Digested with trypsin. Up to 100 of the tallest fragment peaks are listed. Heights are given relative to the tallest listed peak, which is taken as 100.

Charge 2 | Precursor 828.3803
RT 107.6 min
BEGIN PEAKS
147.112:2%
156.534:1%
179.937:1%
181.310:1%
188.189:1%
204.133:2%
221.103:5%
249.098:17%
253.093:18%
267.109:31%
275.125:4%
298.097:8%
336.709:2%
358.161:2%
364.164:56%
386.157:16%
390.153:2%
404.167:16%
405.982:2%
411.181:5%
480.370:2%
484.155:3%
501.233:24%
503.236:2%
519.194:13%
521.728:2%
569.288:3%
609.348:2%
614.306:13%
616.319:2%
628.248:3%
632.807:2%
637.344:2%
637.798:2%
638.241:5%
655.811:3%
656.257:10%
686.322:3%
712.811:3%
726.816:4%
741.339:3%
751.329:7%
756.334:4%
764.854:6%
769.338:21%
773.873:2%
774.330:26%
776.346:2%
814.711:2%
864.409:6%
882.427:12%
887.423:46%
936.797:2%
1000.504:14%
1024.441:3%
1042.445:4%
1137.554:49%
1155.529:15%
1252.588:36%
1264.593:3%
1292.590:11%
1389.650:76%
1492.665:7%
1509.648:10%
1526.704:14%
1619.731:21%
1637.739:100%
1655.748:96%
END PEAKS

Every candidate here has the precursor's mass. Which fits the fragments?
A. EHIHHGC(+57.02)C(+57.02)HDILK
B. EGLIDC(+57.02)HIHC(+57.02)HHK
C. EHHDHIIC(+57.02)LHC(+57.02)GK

Candidate C.

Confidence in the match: very strong, 99%
Ion assignments: 147.112 = y1; 204.133 = y2; 364.164 = y3; 614.306 = y5; 774.330 = y6; 887.423 = y7; 1000.504 = y8; 1137.554 = y9; 569.288 = y9^2; 1252.588 = y10; 1389.650 = y11; 1526.704 = y12; 267.109 = b2; 404.167 = b3; 519.194 = b4; 656.257 = b5; 769.338 = b6; 882.427 = b7; 1042.445 = b8; 521.728 = b8^2; 1155.529 = b9; 1292.590 = b10; 726.816 = b11^2; 1509.648 = b12; 686.322 = y11-H2O^2; 249.098 = b2-H2O; 386.157 = b3-H2O; 638.241 = b5-H2O; 751.329 = b6-H2O; 864.409 = b7-H2O; 1024.441 = b8-H2O; 637.798 = b10-H2O^2; 741.339 = a6; 1264.593 = a10; 1655.748 = parent; 253.093 = internal HD; 275.125 = internal HH; 298.097 = internal HC(+57.02); 390.153 = internal HHD; 411.181 = internal C(+57.02)LH; 503.236 = internal HDHI